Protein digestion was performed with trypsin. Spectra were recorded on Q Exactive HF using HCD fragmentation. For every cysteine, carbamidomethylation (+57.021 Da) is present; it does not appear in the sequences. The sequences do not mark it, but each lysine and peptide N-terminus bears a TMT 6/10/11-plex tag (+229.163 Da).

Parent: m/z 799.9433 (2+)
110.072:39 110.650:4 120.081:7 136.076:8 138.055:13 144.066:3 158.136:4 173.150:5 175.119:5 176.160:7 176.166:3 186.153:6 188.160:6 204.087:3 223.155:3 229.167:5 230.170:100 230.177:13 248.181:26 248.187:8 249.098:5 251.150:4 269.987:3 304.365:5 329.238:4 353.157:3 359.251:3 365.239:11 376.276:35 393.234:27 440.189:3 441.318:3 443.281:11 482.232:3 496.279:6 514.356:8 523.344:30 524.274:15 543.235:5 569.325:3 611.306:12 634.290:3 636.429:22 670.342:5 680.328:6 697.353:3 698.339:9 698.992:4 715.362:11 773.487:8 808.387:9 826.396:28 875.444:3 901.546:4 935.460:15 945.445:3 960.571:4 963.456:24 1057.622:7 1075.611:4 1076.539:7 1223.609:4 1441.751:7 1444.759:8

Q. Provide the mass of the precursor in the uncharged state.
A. 1597.872 Da, obtained as 2 × (m/z − 1.00728).

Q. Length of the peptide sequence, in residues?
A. Its length is 9 residues.

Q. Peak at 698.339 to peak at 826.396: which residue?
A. Observed difference: 128.057. Matching residue: glutamine (Q). Residue mass: 128.059.

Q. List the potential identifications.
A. YMSSQHLFK, 0.99

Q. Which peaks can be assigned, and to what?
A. imm H 110.07 | imm F 120.08 | imm Y 136.08 | int. HL-CO 223.16 | intact tag 230.17 | int. HL 251.15 | int. SQH 353.16 | y1-NH3+ 359.25 | a1+ 365.24 | y1+ 376.28 | b1+ 393.23 | int. SSQH 440.19 | b6++ 482.23 | a2+ 496.28 | y2+ 523.34 | b2+ 524.27 | b3+ 611.31 | y3+ 636.43 | a4+ 670.34 | b4-H2O+ 680.33 | b4+ 698.34 | y4+ 773.49 | b5-H2O+ 808.39 | b5+ 826.40 | y5+ 901.55 | a6+ 935.46 | b6-H2O+ 945.45 | b6+ 963.46 | y7+ 1075.61 | b7+ 1076.54 | b8+ 1223.61